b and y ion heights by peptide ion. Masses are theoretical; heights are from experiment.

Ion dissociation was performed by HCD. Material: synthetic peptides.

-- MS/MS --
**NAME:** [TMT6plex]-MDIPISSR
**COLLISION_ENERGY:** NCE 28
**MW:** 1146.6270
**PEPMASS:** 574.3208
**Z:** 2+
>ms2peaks
175.12 (26) [y1]
262.15 (4) [y2]
349.18 (5) [y3]
361.21 (15) [b1]
476.24 (100) [b2]
559.32 (39) [y5]
589.32 (50) [b3]
672.40 (87) [y6]
686.37 (6) [b4]
787.43 (15) [y7]
799.46 (26) [b5]
886.49 (7) [b6]
973.52 (10) [b7]

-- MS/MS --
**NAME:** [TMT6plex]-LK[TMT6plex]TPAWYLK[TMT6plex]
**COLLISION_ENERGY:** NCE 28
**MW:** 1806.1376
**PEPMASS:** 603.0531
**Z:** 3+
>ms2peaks
343.25 (10) [b1]
350.76 (12) [b2++]
376.28 (36) [y1]
401.28 (70) [b3++]
485.33 (94) [b5++]
489.36 (49) [y2]
503.80 (9) [y6++]
578.37 (100) [b6++]
652.42 (46) [y3]
659.90 (62) [b7++]
716.44 (25) [b8++]
732.95 (14) [y8++]
801.56 (6) [b3]
838.50 (20) [y4]
909.54 (5) [y5]
969.65 (5) [b5]
1006.59 (16) [y6]

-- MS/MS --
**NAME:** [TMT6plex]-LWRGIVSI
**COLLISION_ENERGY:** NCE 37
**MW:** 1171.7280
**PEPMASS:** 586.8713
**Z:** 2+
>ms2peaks
132.10 (32) [y1]
219.13 (100) [y2]
318.20 (8) [y3]
371.73 (30) [b4++]
428.27 (49) [b5++]
477.81 (78) [b6++]
521.32 (73) [b7++]
529.33 (26) [b2]
644.41 (12) [y6]
685.43 (5) [b3]
830.49 (42) [y7]
855.54 (17) [b5]
954.61 (14) [b6]
1041.64 (5) [b7]

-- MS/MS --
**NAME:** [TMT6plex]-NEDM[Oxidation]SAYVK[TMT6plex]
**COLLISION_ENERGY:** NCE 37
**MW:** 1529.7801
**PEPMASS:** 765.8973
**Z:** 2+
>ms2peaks
344.21 (32) [b1]
376.28 (83) [y1]
472.26 (1) [y6++]
473.26 (29) [b2]
475.34 (37) [y2]
588.28 (100) [b3]
638.41 (32) [y3]
709.44 (37) [y4]
735.32 (4) [b4]
796.48 (27) [y5]
893.39 (8) [b6]
943.51 (6) [y6]
1056.45 (9) [b7]
1058.54 (2) [y7]
1155.52 (6) [b8]
1187.58 (1) [y8]

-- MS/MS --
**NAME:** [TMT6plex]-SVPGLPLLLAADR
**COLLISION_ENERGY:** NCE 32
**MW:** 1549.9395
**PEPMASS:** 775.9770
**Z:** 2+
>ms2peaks
175.12 (35) [y1]
290.15 (1) [y2]
317.20 (37) [b1]
361.18 (2) [y3]
416.27 (84) [b2]
432.22 (4) [y4]
545.30 (3) [y5]
568.35 (2) [y11++]
570.34 (5) [b4]
617.88 (1) [y12++]
658.39 (2) [y6]
683.43 (24) [b5]
868.53 (22) [y8]
893.57 (8) [b7]
981.61 (1) [y9]
1006.65 (7) [b8]
1038.63 (5) [y10]
1119.73 (4) [b9]
1135.68 (100) [y11]
1190.77 (3) [b10]
1234.75 (10) [y12]
1261.81 (1) [b11]
1376.84 (13) [b12]

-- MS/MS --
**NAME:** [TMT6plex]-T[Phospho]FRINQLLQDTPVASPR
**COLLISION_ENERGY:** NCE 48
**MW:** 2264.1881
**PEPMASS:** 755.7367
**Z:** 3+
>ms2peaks
175.12 (89) [y1]
272.17 (93) [y2]
357.68 (25) [b3++]
359.20 (36) [y3]
411.18 (19) [b1]
430.24 (47) [y4]
471.24 (13) [b5++]
529.31 (47) [y5]
535.27 (26) [b6++]
591.82 (8) [b7++]
626.36 (100) [y6]
648.36 (8) [b8++]
727.41 (93) [y7]
842.44 (17) [y8]
970.50 (14) [y9]
1083.58 (18) [y10]
1196.66 (8) [y11]

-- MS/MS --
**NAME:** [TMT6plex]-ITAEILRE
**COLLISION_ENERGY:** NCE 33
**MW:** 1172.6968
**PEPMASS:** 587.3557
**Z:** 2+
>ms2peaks
148.06 (7) [y1]
304.16 (6) [y2]
343.25 (60) [b1]
417.25 (6) [y3]
444.30 (12) [b2]
513.83 (100) [b7++]
515.34 (14) [b3]
530.33 (52) [y4]
644.38 (97) [b4]
659.37 (7) [y5]
730.41 (14) [y6]
757.47 (68) [b5]
831.46 (65) [y7]
870.55 (28) [b6]

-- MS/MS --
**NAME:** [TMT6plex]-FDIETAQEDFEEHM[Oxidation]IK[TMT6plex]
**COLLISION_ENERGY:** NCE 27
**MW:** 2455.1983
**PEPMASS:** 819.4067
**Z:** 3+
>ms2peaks
376.28 (100) [y1]
387.23 (100) [y4++]
451.75 (43) [y5++]
489.36 (86) [y2]
492.27 (43) [b2]
516.27 (29) [y6++]
589.81 (100) [y7++]
636.40 (71) [y3]
647.32 (29) [y8++]
734.39 (43) [b4]
773.45 (43) [y4]
835.44 (29) [b5]
861.91 (14) [y12++]
902.50 (29) [y5]
906.48 (43) [b6]
910.91 (86) [b13++]
982.98 (29) [y14++]
984.43 (57) [b14++]
1034.54 (14) [b7]
1040.97 (43) [b15++]
1163.58 (14) [b8]
1278.61 (43) [b9]

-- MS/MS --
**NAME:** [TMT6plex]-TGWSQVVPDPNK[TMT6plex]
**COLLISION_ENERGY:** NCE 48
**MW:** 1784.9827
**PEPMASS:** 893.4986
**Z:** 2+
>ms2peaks
331.22 (43) [b1]
376.28 (48) [y1]
388.24 (50) [b2]
490.32 (21) [y2]
574.32 (46) [b3]
587.37 (100) [y3]
661.35 (47) [b4]
702.40 (3) [y4]
789.41 (79) [b5]
799.45 (5) [y5]
888.48 (17) [b6]

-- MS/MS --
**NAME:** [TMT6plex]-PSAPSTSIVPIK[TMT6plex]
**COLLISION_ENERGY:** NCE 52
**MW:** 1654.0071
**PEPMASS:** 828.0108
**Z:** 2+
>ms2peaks
327.22 (5) [b1]
376.28 (52) [y1]
414.26 (100) [b2]
485.29 (53) [b3]
489.36 (9) [y2]
582.34 (3) [b4]
586.41 (21) [y3]
669.38 (8) [b5]
685.48 (2) [y4]
770.42 (9) [b6]
857.46 (10) [b7]
970.54 (2) [b8]

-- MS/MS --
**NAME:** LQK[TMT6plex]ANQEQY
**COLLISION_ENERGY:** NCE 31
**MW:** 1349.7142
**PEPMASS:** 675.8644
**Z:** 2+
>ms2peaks
182.08 (19) [y1]
242.15 (24) [b2]
310.14 (21) [y2]
456.78 (20) [b6++]
521.30 (28) [b7++]
599.41 (52) [b3]
670.44 (37) [b4]
784.49 (72) [b5]
912.55 (44) [b6]
1041.59 (100) [b7]
1109.58 (32) [y7]

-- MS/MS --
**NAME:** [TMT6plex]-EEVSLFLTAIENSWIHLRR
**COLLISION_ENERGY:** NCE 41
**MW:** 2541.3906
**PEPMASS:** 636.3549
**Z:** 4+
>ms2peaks
175.12 (69) [y1]
291.19 (2) [y4++]
331.22 (7) [y2]
347.73 (1) [y5++]
359.21 (17) [b1]
440.77 (2) [y6++]
444.30 (2) [y3]
484.28 (4) [y7++]
488.26 (54) [b2]
541.30 (14) [y8++]
581.36 (5) [y4]
587.32 (38) [b3]
605.83 (10) [y9++]
662.37 (14) [y10++]
674.36 (100) [b4]
694.45 (2) [y5]
697.89 (15) [y11++]
748.41 (23) [y12++]
787.44 (59) [b5]
804.95 (10) [y13++]
878.49 (4) [y14++]
934.51 (23) [b6]
967.56 (2) [y7]
1081.60 (2) [y8]
1210.64 (2) [y9]
1323.73 (1) [y10]

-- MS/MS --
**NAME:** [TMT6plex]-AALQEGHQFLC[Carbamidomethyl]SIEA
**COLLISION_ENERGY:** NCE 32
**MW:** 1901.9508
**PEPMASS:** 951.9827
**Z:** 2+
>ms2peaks
219.10 (2) [y2]
301.21 (5) [b1]
332.18 (1) [y3]
372.24 (6) [b2]
468.76 (26) [b7++]
485.33 (7) [b3]
532.79 (100) [b8++]
579.24 (2) [y5]
606.32 (82) [b9++]
613.39 (9) [b4]
662.86 (46) [b10++]
742.43 (11) [b5]
742.88 (19) [b11++]
786.40 (9) [b12++]
799.45 (13) [b6]
842.94 (2) [b13++]
907.46 (7) [b14++]
936.51 (14) [b7]
1064.57 (8) [b8]
1211.64 (4) [b9]
1324.72 (3) [b10]

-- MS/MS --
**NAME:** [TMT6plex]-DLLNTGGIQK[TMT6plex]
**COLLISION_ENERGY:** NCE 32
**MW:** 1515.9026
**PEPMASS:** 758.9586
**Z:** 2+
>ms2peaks
345.20 (100) [b1]
376.28 (75) [y1]
458.28 (88) [b2]
504.33 (50) [y2]
571.37 (75) [b3]
674.44 (25) [y4]
685.41 (50) [b4]
731.46 (62) [y5]
786.46 (25) [b5]
832.51 (50) [y6]
843.48 (12) [b6]
900.50 (38) [b7]
946.55 (75) [y7]
1013.58 (25) [b8]
1059.64 (38) [y8]
1141.64 (25) [b9]
1172.72 (25) [y9]